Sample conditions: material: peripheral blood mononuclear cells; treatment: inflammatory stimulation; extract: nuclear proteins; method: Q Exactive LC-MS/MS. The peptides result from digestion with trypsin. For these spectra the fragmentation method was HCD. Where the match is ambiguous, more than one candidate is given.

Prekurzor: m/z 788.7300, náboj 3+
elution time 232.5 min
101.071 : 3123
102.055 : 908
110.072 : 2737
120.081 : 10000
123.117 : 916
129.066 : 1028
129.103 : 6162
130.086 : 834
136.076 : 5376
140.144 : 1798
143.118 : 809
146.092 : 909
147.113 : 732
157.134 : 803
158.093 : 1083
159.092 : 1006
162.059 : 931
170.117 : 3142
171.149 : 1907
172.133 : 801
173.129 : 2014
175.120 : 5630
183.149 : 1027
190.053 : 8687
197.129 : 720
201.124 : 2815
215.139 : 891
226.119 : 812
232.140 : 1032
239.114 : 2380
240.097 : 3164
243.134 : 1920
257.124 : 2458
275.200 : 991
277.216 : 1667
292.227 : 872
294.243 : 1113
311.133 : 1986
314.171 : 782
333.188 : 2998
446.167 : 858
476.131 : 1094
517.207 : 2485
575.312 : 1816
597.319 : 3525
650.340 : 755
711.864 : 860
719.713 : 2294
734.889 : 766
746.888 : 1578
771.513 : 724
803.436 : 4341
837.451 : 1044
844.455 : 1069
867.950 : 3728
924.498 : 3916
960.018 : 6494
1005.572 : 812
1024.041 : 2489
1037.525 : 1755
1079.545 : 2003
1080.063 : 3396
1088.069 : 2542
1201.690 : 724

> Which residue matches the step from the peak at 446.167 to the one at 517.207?
The interval measures 71.040 and matches alanine (A), residue mass 71.037.

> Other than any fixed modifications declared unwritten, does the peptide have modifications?
Modified: yes (acetylation on the N-terminus and oxidation on M1).

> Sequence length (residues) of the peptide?
The peptide has 20 residues.

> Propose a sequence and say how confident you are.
{"[Acetyl]-M[Oxidation]QQALELALDRAEYVIESAR": "highly likely, 90%"}

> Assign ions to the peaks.
ion	m/z
imm(Q)	101.071
imm(E)	102.055
imm(Y)	136.076
y1-NH3	158.093
a1	162.059
y1	175.120
b1	190.053
int. LE-CO	215.139
int. LE	243.134
int. QQ	257.124
int. ALE	314.171
y3	333.188
b3	446.167
b4	517.207
y5	575.312
y10++	597.319
y13++	746.888
y14++	803.436
y7	837.451
y15++	867.950
y16++	924.498
y17++	960.018
y18++	1024.041
y9	1037.525
y19-NH3++	1079.545
y19++	1088.069

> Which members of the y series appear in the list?
y1, y3, y5, y7, y9, y10, y13, y14, y15, y16, y17, y18 and y19.

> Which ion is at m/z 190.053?
The ion observed at m/z 190.053 is b1. It represents the first residue (M), charge 1+.

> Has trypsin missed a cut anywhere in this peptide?
Yes; the enzyme missed 1, after R11.